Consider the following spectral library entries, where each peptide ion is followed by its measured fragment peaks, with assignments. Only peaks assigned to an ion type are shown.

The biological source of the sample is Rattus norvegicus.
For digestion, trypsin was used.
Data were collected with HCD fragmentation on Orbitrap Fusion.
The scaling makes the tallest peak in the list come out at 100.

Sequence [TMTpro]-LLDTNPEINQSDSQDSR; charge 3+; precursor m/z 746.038
  mass = 175.119; relInt = 22; ann = y1
  mass = 199.108; relInt = 26; ann = int(PE-CO)
  mass = 216.098; relInt = 7; ann = int(TN)
  mass = 227.103; relInt = 76; ann = int(PE)
  mass = 243.134; relInt = 11; ann = int(EI)
  mass = 262.151; relInt = 100; ann = y2
  mass = 305.215; relInt = 12; ann = whole tag
  mass = 340.188; relInt = 5; ann = int(PEI)
  mass = 390.304; relInt = 11; ann = a1
  mass = 418.299; relInt = 44; ann = b1
  mass = 531.383; relInt = 45; ann = b2
  mass = 592.270; relInt = 51; ann = y5
  mass = 646.411; relInt = 65; ann = b3
  mass = 707.297; relInt = 9; ann = y6
  mass = 729.447; relInt = 11; ann = b4-H2O
  mass = 794.328; relInt = 41; ann = y7
  mass = 844.477; relInt = 8; ann = b5-NH3
  mass = 861.501; relInt = 58; ann = b5
  mass = 922.388; relInt = 10; ann = y8
  mass = 1019.406; relInt = 7; ann = y9-NH3
  mass = 1036.433; relInt = 52; ann = y9
  mass = 1149.514; relInt = 23; ann = y10
Conf.: 99%

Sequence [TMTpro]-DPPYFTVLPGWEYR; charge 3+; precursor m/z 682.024
  mass = 120.081; relInt = 80; ann = immonium F
  mass = 136.076; relInt = 8; ann = immonium Y
  mass = 155.082; relInt = 8; ann = int(PG)
  mass = 158.093; relInt = 14; ann = y1-NH3
  mass = 159.092; relInt = 22; ann = immonium W
  mass = 175.119; relInt = 24; ann = y1
  mass = 244.109; relInt = 7; ann = int(GW)
  mass = 305.215; relInt = 9; ann = whole tag
  mass = 321.156; relInt = 8; ann = y2-NH3
  mass = 338.183; relInt = 28; ann = y2
  mass = 341.162; relInt = 6; ann = int(PGW)
  mass = 420.242; relInt = 100; ann = b1
  mass = 470.205; relInt = 5; ann = int(PGWE)
  mass = 517.296; relInt = 56; ann = b2
  mass = 710.328; relInt = 8; ann = y5
  mass = 749.417; relInt = 5; ann = a4
  mass = 777.412; relInt = 34; ann = b4
  mass = 807.380; relInt = 45; ann = y6
  mass = 808.383; relInt = 46; ann = y6 13C
Conf.: 99%

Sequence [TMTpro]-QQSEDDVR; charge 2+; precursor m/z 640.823
  mass = 158.092; relInt = 7; ann = y1-NH3
  mass = 175.119; relInt = 39; ann = y1
  mass = 257.161; relInt = 8; ann = y2-NH3
  mass = 274.187; relInt = 100; ann = y2
  mass = 305.214; relInt = 3; ann = whole tag
  mass = 372.188; relInt = 1; ann = y3-NH3
  mass = 389.214; relInt = 13; ann = y3
  mass = 405.278; relInt = 2; ann = a1
  mass = 433.273; relInt = 9; ann = b1
  mass = 504.241; relInt = 4; ann = y4
  mass = 561.332; relInt = 4; ann = b2
  mass = 648.364; relInt = 2; ann = b3
  mass = 892.433; relInt = 2; ann = b5
  mass = 1007.460; relInt = 10; ann = b6
Conf.: 99%

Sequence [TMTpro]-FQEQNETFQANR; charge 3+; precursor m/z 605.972
  mass = 120.081; relInt = 49; ann = immonium F
  mass = 175.119; relInt = 45; ann = y1
  mass = 289.163; relInt = 15; ann = y2
  mass = 305.215; relInt = 56; ann = whole tag
  mass = 360.200; relInt = 23; ann = y3
  mass = 424.288; relInt = 23; ann = a1
  mass = 452.284; relInt = 100; ann = b1
  mass = 580.343; relInt = 47; ann = b2
  mass = 635.326; relInt = 12; ann = y5
  mass = 709.386; relInt = 13; ann = b3
  mass = 736.373; relInt = 18; ann = y6
Conf.: 99%